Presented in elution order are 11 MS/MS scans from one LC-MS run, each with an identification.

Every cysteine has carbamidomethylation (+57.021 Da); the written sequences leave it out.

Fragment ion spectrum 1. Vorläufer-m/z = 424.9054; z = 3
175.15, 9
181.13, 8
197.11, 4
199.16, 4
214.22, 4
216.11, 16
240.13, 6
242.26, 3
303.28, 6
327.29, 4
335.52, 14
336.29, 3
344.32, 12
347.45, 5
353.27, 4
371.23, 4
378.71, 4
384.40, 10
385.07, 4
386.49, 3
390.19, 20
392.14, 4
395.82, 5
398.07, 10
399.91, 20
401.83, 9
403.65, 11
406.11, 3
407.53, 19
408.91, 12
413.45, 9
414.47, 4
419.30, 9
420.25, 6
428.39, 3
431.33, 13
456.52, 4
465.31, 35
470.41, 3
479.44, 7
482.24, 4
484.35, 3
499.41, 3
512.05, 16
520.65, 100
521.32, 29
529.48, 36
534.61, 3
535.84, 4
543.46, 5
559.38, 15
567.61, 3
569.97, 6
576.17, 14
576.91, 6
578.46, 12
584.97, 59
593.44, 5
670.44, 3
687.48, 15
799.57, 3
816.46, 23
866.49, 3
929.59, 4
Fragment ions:
175.15 → y1
216.11 → b2
303.28 → y2
344.32 → y5++ or b3
399.91 → y6-H2O++
408.91 → y6++
419.30 → p-H2O+++
431.33 → y3
465.31 → y7++
529.48 → y8++
559.38 → y4
593.44 → y9++
670.44 → y5-NH3
687.48 → y5
816.46 → y6
929.59 → y7
Likeliest peptide: SQQLEQKQKR 99%
Monoisotopic mass: 1271.6946 Da; Bonds covered: 9 of 9; Organism: Pogona vitticeps; Neutral mass: 1271.694 Da; Order not shown by the fragments: none

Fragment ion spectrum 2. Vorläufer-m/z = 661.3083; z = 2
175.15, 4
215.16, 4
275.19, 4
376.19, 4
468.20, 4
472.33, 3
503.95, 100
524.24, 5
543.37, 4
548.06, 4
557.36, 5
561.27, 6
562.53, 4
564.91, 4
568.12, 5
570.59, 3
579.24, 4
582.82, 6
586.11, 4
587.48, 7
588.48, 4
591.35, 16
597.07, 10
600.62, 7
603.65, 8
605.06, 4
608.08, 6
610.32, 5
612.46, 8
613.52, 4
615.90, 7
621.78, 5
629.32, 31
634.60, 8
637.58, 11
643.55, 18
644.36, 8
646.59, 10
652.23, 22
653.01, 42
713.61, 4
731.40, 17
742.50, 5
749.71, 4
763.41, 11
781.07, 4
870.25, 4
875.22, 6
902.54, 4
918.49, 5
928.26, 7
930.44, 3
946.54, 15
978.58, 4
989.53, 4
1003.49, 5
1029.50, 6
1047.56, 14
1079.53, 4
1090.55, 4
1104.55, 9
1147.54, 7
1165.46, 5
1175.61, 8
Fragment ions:
175.15 → y1
215.16 → y2-NH3
376.19 → y4
503.95 → y10++
561.27 → y11++
591.35 → y6
652.23 → p-H2O++
731.40 → b7
763.41 → y8
902.54 → y9-NH3
918.49 → a9
946.54 → b9
989.53 → y10-NH3
1003.49 → b10
1090.55 → b11
1104.55 → y11-NH3
1147.54 → b12
Likeliest peptide: SLDSRGDNTGSGR 99%
Monoisotopic mass: 1320.6018 Da; Bonds covered: 8 of 12; Organism: Pogona vitticeps; Neutral mass: 1320.602 Da; Order not shown by the fragments: S1-L2, S4-R5, G6-D7, N8-T9

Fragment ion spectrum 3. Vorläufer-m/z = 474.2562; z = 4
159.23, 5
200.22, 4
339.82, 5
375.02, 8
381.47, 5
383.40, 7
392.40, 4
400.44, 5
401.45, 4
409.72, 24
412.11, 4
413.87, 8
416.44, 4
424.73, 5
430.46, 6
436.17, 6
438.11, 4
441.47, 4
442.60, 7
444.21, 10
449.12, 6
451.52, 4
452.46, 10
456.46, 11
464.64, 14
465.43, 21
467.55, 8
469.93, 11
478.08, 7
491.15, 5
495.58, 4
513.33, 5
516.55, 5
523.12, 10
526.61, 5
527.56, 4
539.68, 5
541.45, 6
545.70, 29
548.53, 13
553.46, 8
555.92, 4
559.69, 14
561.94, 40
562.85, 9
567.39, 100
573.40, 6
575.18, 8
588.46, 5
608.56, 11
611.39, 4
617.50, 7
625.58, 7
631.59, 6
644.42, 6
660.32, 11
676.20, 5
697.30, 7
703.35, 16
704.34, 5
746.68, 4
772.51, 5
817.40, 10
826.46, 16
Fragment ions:
200.22 → b2
413.87 → y7++
444.21 → b4
469.93 → p-H2O++++
513.33 → y9++
561.94 → y10++
573.40 → b5
608.56 → y16+++
644.42 → b6
703.35 → b13-H2O++
772.51 → b7
817.40 → b15-NH3++ or b15-H2O++
826.46 → y7
Likeliest peptide: AKEDEAKPAKPEEARPK 99%
Monoisotopic mass: 1892.9956 Da; Bonds covered: 8 of 16; Organism: Pogona vitticeps; Neutral mass: 1892.996 Da; Order not shown by the fragments: E3-D4, A9-K10, P11-K17

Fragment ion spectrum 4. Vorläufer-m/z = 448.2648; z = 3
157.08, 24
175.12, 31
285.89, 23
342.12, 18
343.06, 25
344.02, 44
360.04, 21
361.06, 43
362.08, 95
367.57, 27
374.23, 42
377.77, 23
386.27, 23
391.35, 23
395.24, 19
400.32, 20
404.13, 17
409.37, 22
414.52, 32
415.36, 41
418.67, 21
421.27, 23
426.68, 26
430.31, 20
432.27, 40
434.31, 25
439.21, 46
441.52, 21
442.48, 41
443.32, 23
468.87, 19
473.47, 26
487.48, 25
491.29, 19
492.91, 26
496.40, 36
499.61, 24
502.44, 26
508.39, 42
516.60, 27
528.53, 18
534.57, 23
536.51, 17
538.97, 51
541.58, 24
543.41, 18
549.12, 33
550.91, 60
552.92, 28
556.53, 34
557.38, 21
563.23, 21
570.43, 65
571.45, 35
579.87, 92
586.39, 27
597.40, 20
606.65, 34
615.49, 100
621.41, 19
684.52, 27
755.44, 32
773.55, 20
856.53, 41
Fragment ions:
157.08 → y1-H2O or a2
175.12 → y1
285.89 → y5++ or b6-H2O++
374.23 → y3
442.48 → p-H2O+++
492.91 → y9++
536.51 → y10++
570.43 → y5
579.87 → y11++
615.49 → y12++
684.52 → y6
755.44 → y7
773.55 → b8
856.53 → y8
Likeliest peptide: LASSKTANPVAKR 99%
Monoisotopic mass: 1341.7728 Da; Bonds covered: 10 of 12; Organism: Pogona vitticeps; Neutral mass: 1341.773 Da; Order not shown by the fragments: P9-V10, A11-K12

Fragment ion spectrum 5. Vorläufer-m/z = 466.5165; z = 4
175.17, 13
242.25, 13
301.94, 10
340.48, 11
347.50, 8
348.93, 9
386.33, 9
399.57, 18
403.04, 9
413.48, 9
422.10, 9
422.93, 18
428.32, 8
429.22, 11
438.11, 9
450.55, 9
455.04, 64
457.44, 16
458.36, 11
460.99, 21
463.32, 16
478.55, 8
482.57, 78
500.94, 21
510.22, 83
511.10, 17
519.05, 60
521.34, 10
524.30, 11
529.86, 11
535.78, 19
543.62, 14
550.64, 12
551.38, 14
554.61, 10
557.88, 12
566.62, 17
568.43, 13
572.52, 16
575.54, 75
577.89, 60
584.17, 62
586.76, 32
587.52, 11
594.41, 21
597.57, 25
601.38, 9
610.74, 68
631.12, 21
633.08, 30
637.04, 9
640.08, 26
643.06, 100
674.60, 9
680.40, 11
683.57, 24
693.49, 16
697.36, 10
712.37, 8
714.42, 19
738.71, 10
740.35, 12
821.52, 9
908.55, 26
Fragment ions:
242.25 → a2 or y2-H2O
386.33 → b6++
455.04 → b7++
478.55 → y8++
575.54 → b9++
601.38 → y5
610.74 → y10++
714.42 → y6
908.55 → b7
Likeliest peptide: RLMLEKHIQLM(ox)HGIK 95%
Monoisotopic mass: 1862.0383 Da; Bonds covered: 5 of 14; Organism: Pogona vitticeps; Neutral mass: 1862.037 Da; Order not shown by the fragments: R1-E5, I8-Q9, M11-K15

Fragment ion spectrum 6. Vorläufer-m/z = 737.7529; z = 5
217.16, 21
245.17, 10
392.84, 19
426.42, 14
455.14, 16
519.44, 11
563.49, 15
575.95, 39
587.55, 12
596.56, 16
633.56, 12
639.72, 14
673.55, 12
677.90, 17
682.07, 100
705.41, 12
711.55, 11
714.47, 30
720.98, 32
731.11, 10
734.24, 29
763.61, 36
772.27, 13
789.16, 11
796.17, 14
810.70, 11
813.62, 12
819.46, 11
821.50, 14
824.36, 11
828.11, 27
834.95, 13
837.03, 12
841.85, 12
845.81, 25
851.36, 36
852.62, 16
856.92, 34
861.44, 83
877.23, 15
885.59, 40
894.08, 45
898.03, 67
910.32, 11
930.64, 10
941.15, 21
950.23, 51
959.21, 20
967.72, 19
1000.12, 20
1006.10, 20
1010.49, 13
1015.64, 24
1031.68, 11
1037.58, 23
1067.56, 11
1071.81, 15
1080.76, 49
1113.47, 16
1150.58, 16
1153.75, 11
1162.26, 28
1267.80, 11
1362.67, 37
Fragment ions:
217.16 → a2
245.17 → b2
392.84 → b7++
426.42 → y7++
519.44 → y9++
575.95 → y10++
596.56 → b15+++
677.90 → b17+++
682.07 → y12++
714.47 → y6
720.98 → b18+++
734.24 → p-H2O^5
763.61 → y13++
828.11 → y14++
851.36 → y7
885.59 → y15++
894.08 → b15++
950.23 → y16++ or y8
1006.10 → y25+++
1010.49 → b9
1037.58 → y9
1080.76 → b18++ or y27+++
1150.58 → y10
1162.26 → b19++
1362.67 → y12
Likeliest peptide: PFSNSHNLLKKNFCVEDEYPDLSVHNNHMAK 99%
Monoisotopic mass: 3683.7249 Da; Bonds covered: 13 of 30; Organism: Pogona vitticeps; Neutral mass: 3683.728 Da; Order not shown by the fragments: P1-F2, S3-H6, K10-V15, P20-D21, S23-V24, N26-K31

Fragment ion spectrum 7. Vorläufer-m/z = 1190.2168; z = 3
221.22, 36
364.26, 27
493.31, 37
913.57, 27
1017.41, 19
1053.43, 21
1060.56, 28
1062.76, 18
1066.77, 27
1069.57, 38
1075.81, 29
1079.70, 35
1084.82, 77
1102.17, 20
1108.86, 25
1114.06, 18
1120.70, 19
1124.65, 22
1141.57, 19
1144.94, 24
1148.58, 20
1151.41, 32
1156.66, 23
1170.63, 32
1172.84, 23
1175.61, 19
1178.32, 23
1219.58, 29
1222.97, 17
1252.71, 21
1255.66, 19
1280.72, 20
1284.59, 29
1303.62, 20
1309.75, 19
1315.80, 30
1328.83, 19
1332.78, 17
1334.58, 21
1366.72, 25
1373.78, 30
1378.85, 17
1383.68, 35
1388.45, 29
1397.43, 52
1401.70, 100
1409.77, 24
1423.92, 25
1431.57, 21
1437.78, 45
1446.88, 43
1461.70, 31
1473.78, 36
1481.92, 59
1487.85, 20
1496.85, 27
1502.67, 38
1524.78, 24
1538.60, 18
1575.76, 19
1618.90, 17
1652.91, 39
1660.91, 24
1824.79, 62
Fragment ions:
221.22 → a2
364.26 → b3
493.31 → b4
913.57 → y9
1060.56 → y10
1066.77 → y20++
1069.57 → y31+++
1075.81 → b21-H2O++
1079.70 → b31+++
1084.82 → b21++
1102.17 → y21++
1108.86 → b32+++
1124.65 → b10
1151.41 → b33+++
1156.66 → y33+++
1222.97 → y24++
1252.71 → b11
1309.75 → b12
1328.83 → b25++
1366.72 → b13
1388.45 → b26-H2O++
1397.43 → b26++
1401.70 → y13
1409.77 → a14
1437.78 → b14
1446.88 → y28++
1481.92 → y29++
1502.67 → y14
1524.78 → b15
1538.60 → y30++
1618.90 → b31++
1652.91 → b16
1660.91 → y32++
1824.79 → b18
Likeliest peptide: TFDEIASGFRQGGASQGDNKTPDEFHSLGADSQV 99%
Monoisotopic mass: 3567.6138 Da; Bonds covered: 22 of 33; Organism: Pogona vitticeps; Neutral mass: 3567.629 Da; Order not shown by the fragments: S7-R10, G17-D18, N19-K20, P22-E24, S27-D31

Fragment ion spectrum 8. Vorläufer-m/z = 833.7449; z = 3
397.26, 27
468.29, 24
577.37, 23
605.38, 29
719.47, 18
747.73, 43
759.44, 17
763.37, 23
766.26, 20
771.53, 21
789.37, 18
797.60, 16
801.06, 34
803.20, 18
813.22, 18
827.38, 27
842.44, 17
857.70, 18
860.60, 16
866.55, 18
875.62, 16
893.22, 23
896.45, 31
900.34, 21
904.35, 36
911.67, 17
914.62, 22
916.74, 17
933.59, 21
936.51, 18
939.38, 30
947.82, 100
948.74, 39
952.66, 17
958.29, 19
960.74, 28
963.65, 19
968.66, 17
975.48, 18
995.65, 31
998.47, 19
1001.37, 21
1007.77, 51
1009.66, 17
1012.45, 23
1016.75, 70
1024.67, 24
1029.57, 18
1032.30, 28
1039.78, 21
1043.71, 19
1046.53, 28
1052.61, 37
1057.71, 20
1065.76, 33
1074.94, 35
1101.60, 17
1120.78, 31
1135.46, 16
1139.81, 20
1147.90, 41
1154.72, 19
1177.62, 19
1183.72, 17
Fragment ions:
397.26 → b3
468.29 → b4
605.38 → b5
801.06 → y22+++
904.35 → b16++
947.82 → y18++
960.74 → b17++
1007.77 → y10
1016.75 → y19++
1074.94 → b20++
1120.78 → y21++
1139.81 → b21-H2O++
Likeliest peptide: VCHAHPTVSEAFREANLAASFGK 90%
Monoisotopic mass: 2498.2125 Da; Bonds covered: 9 of 22; Organism: Pogona vitticeps; Neutral mass: 2498.213 Da; Order not shown by the fragments: P6-R13, E14-N16, A18-S20, F21-K23

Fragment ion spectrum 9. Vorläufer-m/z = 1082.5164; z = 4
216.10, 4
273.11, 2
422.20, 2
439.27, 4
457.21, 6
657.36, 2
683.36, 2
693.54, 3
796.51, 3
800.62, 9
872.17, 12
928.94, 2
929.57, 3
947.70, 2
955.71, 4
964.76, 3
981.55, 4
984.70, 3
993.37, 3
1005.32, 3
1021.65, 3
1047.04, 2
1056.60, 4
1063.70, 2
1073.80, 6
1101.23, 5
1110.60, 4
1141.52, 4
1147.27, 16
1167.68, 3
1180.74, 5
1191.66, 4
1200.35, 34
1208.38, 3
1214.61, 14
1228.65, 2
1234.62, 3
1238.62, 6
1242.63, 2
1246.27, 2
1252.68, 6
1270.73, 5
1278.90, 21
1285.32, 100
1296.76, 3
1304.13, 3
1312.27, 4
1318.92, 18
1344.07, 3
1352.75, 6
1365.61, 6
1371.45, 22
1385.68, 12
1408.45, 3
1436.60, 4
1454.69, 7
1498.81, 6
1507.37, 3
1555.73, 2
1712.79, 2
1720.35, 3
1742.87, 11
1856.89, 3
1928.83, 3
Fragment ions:
216.10 → b2
273.11 → b3
457.21 → b5-H2O
683.36 → y5
693.54 → y11++
796.51 → y6
800.62 → y20+++
872.17 → y14++
928.94 → y15++
981.55 → y8
1101.23 → y18++
1110.60 → y9
1147.27 → y30+++
1200.35 → y20++
1214.61 → y32+++
1238.62 → y10
1278.90 → y22++ or y34-H2O+++
1285.32 → y34+++
1318.92 → y35+++
1371.45 → y37+++
1385.68 → y11
1498.81 → y12
1507.37 → y26++
1742.87 → y14
1856.89 → y15
1928.83 → b19
Likeliest peptide: SQGTTPDTTPARTPTEEGTPTSEQNPFLFQEGKLFEMTR 99%
Monoisotopic mass: 4326.0387 Da; Bonds covered: 18 of 38; Organism: Pogona vitticeps; Neutral mass: 4326.036 Da; Order not shown by the fragments: S1-Q2, P6-D7, P10-T13, P14-T19, P20-T21, S22-Q24, P26-F27, G32-K33, F35-R39

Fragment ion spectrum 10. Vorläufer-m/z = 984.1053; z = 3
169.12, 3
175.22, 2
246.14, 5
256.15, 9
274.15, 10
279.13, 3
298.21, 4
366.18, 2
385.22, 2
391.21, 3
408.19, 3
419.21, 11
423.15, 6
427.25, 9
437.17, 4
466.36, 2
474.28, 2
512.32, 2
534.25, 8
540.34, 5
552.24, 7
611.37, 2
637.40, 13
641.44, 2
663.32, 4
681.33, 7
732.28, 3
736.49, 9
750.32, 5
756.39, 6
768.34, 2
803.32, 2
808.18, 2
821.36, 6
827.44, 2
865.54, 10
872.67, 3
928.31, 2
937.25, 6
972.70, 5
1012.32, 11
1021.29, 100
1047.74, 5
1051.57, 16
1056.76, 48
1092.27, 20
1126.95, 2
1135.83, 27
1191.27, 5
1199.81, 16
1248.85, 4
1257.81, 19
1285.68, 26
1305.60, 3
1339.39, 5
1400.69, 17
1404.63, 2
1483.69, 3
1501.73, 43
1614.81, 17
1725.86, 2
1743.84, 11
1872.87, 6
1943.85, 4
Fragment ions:
169.12 → b2-H2O
175.22 → y1
246.14 → a3
256.15 → b3-H2O
274.15 → b3
419.21 → b4-H2O
437.17 → b4
466.36 → y3
534.25 → b5-H2O
552.24 → b5
637.40 → y5
663.32 → b6-H2O
681.33 → b6
736.49 → y6
750.32 → b7-H2O
768.34 → b7
821.36 → b8-H2O
865.54 → y7
872.67 → y14++
937.25 → y15++
972.70 → y16++
1012.32 → y17-H2O++ or y17-NH3++
1021.29 → y17++
1047.74 → y18-H2O++
1051.57 → y8
1056.76 → y18++
1092.27 → y19++
1135.83 → y20++
1191.27 → y21-H2O++
1199.81 → y21++
1257.81 → y22++
1285.68 → y10
1339.39 → y23++
1400.69 → y11
1483.69 → y12-H2O
1501.73 → y12
1614.81 → y13
1743.84 → y14
1872.87 → y15
1943.85 → y16
Likeliest peptide: (ac)-SGSYDESAAPAEEITDSFWEVGNYKR 99%
Monoisotopic mass: 2949.2941 Da; Bonds covered: 20 of 25; Organism: Pogona vitticeps; Neutral mass: 2949.294 Da; Order not shown by the fragments: S1-S3, S17-F18, G22-N23, Y24-K25

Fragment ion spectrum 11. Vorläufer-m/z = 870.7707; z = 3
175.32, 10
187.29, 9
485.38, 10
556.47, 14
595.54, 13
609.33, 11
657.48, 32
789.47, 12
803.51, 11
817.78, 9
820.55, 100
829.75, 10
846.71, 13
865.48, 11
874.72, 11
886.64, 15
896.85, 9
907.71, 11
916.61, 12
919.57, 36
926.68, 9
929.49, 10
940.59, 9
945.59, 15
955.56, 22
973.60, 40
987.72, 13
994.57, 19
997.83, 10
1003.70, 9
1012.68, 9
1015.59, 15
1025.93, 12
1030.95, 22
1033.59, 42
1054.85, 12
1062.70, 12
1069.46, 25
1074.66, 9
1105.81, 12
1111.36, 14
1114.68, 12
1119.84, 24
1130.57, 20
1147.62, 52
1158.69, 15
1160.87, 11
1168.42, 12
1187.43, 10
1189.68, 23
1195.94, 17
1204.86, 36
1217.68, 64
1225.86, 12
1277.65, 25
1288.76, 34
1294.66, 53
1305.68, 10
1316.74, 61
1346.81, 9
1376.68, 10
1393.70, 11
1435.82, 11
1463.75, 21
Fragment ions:
175.32 → y1 or a2
187.29 → b4++
485.38 → y3
556.47 → y4
609.33 → b11++
657.48 → y5
789.47 → b14++
803.51 → y20+++ or y6-NH3
820.55 → y6
846.71 → b15++
886.64 → b8
919.57 → y7
945.59 → a9
955.56 → b9-H2O
973.60 → b9
1015.59 → y8-H2O
1033.59 → y8
1119.84 → y18++
1130.57 → y9-NH3
1147.62 → y9
1204.86 → y20++
1217.68 → b11
1277.65 → y10-NH3
1294.66 → y10
1316.74 → b12
1393.70 → y11
1463.75 → b13
Likeliest peptide: TTGILDRESPFVFNNVYTAYFR 99%
Monoisotopic mass: 2609.2914 Da; Bonds covered: 13 of 21; Organism: Pogona vitticeps; Neutral mass: 2609.290 Da; Order not shown by the fragments: G3-I4, L5-E8, P10-F11, Y20-R22

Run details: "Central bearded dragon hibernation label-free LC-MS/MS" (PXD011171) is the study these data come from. Species: Pogona vitticeps. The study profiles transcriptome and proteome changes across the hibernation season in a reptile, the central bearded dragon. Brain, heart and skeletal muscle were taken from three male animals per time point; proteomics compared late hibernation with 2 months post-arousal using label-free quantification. Tissue homogenized in RIPA buffer with protease inhibitors, trypsin digestion, nanoLC C18 60 min gradient, Orbitrap Fusion Lumos positive DDA, HCD with ion-trap MS2, label-free quantification, Mascot search. Peptides were generated by digestion with trypsin. Mass spectrometer used: Orbitrap Fusion Lumos. Fragment tolerance: 0.5 m/z.